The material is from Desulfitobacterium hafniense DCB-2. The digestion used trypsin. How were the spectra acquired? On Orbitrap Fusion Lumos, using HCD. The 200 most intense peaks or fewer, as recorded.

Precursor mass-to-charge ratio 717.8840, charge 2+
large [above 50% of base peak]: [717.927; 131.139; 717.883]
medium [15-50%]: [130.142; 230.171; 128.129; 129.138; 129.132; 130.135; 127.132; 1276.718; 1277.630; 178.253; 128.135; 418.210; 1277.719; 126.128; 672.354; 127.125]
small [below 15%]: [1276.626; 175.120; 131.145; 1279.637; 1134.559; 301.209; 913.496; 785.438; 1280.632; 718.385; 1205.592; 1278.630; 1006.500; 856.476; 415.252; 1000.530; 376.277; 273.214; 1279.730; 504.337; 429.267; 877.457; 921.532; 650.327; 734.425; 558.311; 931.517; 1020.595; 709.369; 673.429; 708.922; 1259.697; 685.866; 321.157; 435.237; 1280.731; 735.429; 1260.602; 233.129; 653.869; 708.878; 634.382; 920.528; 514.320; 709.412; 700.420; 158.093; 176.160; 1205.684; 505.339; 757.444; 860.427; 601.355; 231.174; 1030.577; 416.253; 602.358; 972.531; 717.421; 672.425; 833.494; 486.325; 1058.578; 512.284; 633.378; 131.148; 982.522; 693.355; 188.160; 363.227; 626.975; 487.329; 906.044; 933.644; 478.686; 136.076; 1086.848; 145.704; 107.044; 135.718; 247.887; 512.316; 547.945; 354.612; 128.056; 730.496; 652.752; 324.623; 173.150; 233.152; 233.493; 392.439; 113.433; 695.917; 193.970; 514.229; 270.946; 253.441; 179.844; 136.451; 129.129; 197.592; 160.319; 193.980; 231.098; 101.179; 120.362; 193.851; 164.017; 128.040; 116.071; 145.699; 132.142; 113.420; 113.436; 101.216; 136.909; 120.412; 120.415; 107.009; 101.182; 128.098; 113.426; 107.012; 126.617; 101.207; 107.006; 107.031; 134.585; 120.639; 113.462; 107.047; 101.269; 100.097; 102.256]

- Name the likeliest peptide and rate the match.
    (+229.16)-AQENLAGSPYR (confidence 99%)

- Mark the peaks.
  131.139 reporter, 717.883 prec^2+, 130.142 reporter, 230.171 cleaved tag, 128.129 reporter, 129.138 reporter, 129.132 reporter, 130.135 reporter, 127.132 reporter, 128.135 reporter, 418.210 y3-17, 126.128 reporter, 672.354 b4, 127.125 reporter, 175.120 y1, 131.145 reporter, 1134.559 y10, 301.209 b1, 913.496 b7, 785.438 b5, 718.385 prec^2+ isotope, 1006.500 y9, 856.476 b6, 1000.530 b8, 273.214 a1, 429.267 b2, 877.457 y8, 650.327 y6, 558.311 b3, 709.369 prec-17^2+, 321.157 y2-17, 435.237 y3, 708.878 prec-18^2+, 158.093 y1-17, 757.444 a5, 860.427 y8-17, 231.174 cleaved tag isotope, 972.531 a8, 131.148 reporter, 982.522 b8-18, 136.076 imm Y, 129.129 reporter, 132.142 reporter isotope

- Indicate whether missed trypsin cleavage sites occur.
  Zero.

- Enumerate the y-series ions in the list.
  y1, y3, y6, y8, y9 and y10.

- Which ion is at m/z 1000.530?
  m/z 1000.530: b8, the first 8 residues (AQENLAGS), charge 1+.